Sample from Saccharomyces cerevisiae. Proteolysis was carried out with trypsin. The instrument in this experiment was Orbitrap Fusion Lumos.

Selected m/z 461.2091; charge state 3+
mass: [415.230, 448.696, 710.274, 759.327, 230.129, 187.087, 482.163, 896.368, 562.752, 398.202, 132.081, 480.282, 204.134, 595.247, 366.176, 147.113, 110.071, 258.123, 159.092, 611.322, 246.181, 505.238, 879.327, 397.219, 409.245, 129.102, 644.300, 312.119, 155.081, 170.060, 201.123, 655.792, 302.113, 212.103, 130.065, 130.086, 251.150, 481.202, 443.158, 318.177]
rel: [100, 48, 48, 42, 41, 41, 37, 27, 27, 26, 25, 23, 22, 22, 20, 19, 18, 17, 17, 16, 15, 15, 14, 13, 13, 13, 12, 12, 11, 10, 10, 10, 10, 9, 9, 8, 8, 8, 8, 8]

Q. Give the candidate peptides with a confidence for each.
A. AWDLHDNDPNGK - 99%

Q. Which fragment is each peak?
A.
| m/z | ion |
|---|---|
| 110.071 | immonium H |
| 129.102 | y1-H2O |
| 130.086 | y1-NH3 |
| 147.113 | y1 |
| 159.092 | immonium W |
| 204.134 | y2 |
| 212.103 | int. PN |
| 230.129 | a2 |
| 251.150 | int. LH |
| 258.123 | b2 |
| 302.113 | int. WD |
| 318.177 | y3 |
| 366.176 | int. DLH |
| 397.219 | y4-H2O |
| 398.202 | y4-NH3 |
| 415.230 | y4 |
| 448.696 | y8 2+ |
| 481.202 | int. DLHD |
| 482.163 | int. HDND |
| 505.238 | y9 2+ |
| 562.752 | y10 2+ |
| 644.300 | y6 |
| 655.792 | y11 2+ |
| 759.327 | y7 |